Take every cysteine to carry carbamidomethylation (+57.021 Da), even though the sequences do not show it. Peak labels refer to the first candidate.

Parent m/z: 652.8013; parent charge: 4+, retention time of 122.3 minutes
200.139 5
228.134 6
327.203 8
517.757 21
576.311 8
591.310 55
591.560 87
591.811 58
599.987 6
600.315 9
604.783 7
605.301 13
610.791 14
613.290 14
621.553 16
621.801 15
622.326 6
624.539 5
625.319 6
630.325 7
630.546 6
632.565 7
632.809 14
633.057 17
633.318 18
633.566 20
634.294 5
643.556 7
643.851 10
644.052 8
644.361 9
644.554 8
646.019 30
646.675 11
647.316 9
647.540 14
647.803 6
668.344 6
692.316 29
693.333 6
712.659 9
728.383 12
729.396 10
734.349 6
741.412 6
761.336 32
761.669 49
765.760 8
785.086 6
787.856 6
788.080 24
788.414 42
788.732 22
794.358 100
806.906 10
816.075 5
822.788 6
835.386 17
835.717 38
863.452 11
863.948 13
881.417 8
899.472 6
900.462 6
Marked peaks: no assignments
Matches: unknown
Measured neutral mass: 2607.176 Da

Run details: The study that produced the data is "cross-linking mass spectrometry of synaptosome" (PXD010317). The sample was taken from Mus musculus. Conditions of this sample: run type: fraction series; strain: C57BL/6; material: hippocampus; extract: synaptosome fraction; treatment: DSSO cross-linking; fraction: SCX fraction 19. The protease used was trypsin. Fragmentation: CID; instrument: LTQ Orbitrap Elite.